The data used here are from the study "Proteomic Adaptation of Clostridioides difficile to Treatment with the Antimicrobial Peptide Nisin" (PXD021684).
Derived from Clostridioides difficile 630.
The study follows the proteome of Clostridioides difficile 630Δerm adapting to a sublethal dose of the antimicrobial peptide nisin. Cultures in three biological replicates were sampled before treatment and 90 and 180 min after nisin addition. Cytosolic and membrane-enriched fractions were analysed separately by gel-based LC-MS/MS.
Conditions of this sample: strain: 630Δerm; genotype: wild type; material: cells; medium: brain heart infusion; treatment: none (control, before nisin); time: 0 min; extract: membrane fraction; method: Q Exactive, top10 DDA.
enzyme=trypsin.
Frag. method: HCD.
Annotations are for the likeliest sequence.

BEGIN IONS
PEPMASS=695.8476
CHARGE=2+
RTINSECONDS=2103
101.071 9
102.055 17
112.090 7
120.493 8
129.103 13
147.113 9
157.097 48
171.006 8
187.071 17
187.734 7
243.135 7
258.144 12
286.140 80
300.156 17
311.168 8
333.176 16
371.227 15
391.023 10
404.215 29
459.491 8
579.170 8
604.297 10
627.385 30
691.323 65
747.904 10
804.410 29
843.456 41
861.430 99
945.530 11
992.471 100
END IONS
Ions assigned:
  992.471 y10
  861.430 y9
  286.140 b3
  691.323 y7
  157.097 b2
  804.410 y8
  404.215 y4
  102.055 immonium E
  187.071 internal GE
  300.156 internal GEI
  333.176 y3
  129.103 a2
  258.144 a3
  604.297 y6
  147.113 y1
  243.135 internal EI
Likeliest peptide: VGEIMGISAEAGEK (0.99)
Mods: none | Elemental formula: C58H99N15O22S | Calculated mass: 1389.6810 Da | Precursor mass error: -0.2 ppm | Explained intensity: 76% | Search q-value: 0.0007 | Organism: Clostridioides difficile